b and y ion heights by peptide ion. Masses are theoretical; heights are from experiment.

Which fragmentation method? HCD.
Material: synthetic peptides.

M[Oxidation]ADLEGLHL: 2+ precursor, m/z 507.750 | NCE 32
132.1019 55 y1
219.0798 28 b2
269.1608 100 y2
334.1067 15 b3
439.2664 35 y4
568.3090 30 y5
681.3930 34 y6
796.4199 33 y7
867.4570 18 y8

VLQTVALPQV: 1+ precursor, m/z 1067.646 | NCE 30
213.1598 9 b2
246.1448 6 y2
341.2183 21 b3
343.1976 100 y3
442.2660 25 b4
456.2816 18 y4
541.3344 17 b5
612.3715 50 b6
626.3872 15 y6
725.4556 12 b7

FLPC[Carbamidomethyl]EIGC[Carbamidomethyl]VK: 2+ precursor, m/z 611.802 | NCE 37
147.1128 29 y1
246.1812 15 y2
261.1598 14 b2
353.1836 3 y6²⁺
406.2119 19 y3
433.1989 6 y7²⁺
463.2333 72 y4
481.7253 77 y8²⁺
576.3174 53 y5
705.3600 59 y6
865.3906 100 y7
962.4434 75 y8

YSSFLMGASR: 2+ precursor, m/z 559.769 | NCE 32
175.1190 13 y1
251.1026 28 b2
261.1287 2 y5²⁺
262.1510 5 y2
317.6707 1 y6²⁺
333.1881 5 y3
338.1347 5 b3
390.2096 62 y4
391.2049 7 y7²⁺
485.2031 2 b4
521.2501 100 y5
598.2871 1 b5
634.3341 77 y6
781.4025 39 y7
868.4346 92 y8
955.4666 48 y9

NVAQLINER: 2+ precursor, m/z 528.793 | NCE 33
175.1190 8 y1
214.1186 33 b2
285.1557 11 b3
304.1616 2 y2
413.2143 3 b4
418.2045 12 y3
526.2984 2 b5
531.2885 24 y4
644.3726 31 y5
772.4312 34 y6
843.4683 100 y7

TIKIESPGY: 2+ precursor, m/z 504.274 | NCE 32
182.0812 77 y1
215.1390 27 b2
239.1026 13 y2
336.1554 100 y3
336.7000 2 b6²⁺
343.2340 11 b3
423.1874 32 y4
456.3181 20 b4
585.3607 16 b5
672.3926 38 b6
793.4091 72 y7
826.4669 17 b8
906.4931 3 y8

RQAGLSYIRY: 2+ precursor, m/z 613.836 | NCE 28
523.2987 3 b9²⁺
614.3297 100 y4
776.4050 1 b7
1070.5629 1 y9